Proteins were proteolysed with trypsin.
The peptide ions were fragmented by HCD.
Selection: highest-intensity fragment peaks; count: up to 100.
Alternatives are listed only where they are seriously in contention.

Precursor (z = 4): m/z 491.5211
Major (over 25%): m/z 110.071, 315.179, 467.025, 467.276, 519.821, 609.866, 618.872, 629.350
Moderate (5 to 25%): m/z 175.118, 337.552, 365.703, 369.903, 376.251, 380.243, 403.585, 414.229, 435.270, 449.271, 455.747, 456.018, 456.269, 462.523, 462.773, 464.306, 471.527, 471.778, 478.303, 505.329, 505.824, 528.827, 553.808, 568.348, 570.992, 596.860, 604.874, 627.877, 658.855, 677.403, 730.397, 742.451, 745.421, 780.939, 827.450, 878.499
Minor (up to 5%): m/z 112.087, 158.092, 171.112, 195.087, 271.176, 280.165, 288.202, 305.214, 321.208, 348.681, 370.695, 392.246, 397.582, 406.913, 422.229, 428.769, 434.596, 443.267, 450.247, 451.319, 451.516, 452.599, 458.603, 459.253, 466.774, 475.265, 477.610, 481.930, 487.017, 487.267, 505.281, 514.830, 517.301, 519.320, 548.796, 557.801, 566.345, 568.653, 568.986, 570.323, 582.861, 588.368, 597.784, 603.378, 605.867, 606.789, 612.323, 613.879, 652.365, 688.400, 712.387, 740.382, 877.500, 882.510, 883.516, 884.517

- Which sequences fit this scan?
  [TMTpro]-ANLRPVT[Phospho]PTHGFLR
Match confidence: 99%

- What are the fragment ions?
  - imm(H), 110.07
- imm(R-NH3), 112.09
- y1-NH3+, 158.09
- y1+, 175.12
- internal HG, 195.09
- y2-NH3+, 271.18
- y2+, 288.20
- whole tag, 305.21
- y5++, 315.18
- y6++, 365.70
- b1+, 376.25
- b4++, 380.24
- y7++, 414.23
- b5++, 428.77
- y3+, 435.27
- y8-H3PO4++, 455.75
- parent-H3PO4++++, 467.03
- parent-H3PO4++++ 13C, 467.28
- y4-NH3+, 475.27
- b6++, 478.30
- parent-H2O++++, 487.02
- parent-NH3++++, 487.27
- y9-H3PO4++, 505.28
- b7-H3PO4++, 519.82
- y10-H3PO4++, 553.81
- b8-H3PO4++, 568.35
- b3+, 603.38
- y5-NH3+, 612.32
- b9-H3PO4++, 618.87
- y5+, 629.35
- b9-H2O++, 658.86
- y12-H3PO4++, 688.40
- y6-H2O+, 712.39
- y6+, 730.40
- b4-NH3+, 742.45
- y13-H3PO4++, 745.42
- y7+, 827.45

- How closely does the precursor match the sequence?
  The calculated m/z is 491.5204, so the error is +1.4 ppm.

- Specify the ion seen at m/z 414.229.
  The peak at m/z 414.229 is the ion y7++, which here means the last 7 residues (PTHGFLR), charge 2+.